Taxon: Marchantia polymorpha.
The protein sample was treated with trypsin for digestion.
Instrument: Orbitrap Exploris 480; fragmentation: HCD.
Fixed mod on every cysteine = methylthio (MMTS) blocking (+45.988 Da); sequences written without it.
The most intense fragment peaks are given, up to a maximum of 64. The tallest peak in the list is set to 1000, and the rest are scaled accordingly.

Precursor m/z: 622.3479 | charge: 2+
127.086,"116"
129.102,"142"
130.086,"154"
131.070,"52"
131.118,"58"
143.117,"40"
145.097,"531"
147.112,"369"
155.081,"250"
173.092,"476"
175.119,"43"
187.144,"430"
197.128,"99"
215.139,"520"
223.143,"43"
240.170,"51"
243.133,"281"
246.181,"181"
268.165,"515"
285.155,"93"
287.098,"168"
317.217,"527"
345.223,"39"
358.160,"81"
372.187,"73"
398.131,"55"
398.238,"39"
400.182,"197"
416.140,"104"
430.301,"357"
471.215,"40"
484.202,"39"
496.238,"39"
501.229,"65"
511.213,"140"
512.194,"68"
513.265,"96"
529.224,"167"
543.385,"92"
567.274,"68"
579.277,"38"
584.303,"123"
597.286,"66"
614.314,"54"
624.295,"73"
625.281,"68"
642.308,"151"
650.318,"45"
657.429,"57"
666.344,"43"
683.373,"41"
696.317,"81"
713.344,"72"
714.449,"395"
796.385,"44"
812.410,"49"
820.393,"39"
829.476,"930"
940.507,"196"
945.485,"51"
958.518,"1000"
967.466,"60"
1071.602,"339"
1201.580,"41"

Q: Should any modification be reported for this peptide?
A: No, nothing to report.

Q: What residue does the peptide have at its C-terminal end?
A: It is lysine (K).

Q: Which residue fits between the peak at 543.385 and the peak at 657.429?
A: Gap of 114.044 observed, consistent with residue mass 114.043 for asparagine (N).

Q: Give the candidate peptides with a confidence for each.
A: ATLEDGNIIAVK (0.99)

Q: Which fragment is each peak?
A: 147.112 y_1; 246.181 y_2; 317.217 y_3; 430.301 y_4; 543.385 y_5; 657.429 y_6; 714.449 y_7; 829.476 y_8; 958.518 y_9; 1071.602 y_10; 173.092 b_2; 129.102 y_1-H2O; 130.086 y_1-NH3; 940.507 y_9-H2O; 155.081 b_2-H2O; 268.165 b_3-H2O; 796.385 b_8-H2O; 145.097 a_2; 187.144 int TL-CO; 197.128 int TL-H2O; 215.139 int TL; 243.133 int LE; 285.155 int GNI; 287.098 int DGN; 358.160 int LED; 398.238 int GNII; 400.182 int DGNI; 416.140 int EDGN

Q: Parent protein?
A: Protein kinase domain-containing protein (Mp_7g09940, A0AAF6BXX8), residues 584 to 595 (shared; other genes: 1).

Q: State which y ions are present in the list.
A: y1, y2, y3, y4, y5, y6, y7, y8, y9 and y10.

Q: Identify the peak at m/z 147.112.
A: m/z 147.112 is y_1: the last residue (K), charge 1+.

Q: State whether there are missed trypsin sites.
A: The peptide contains none.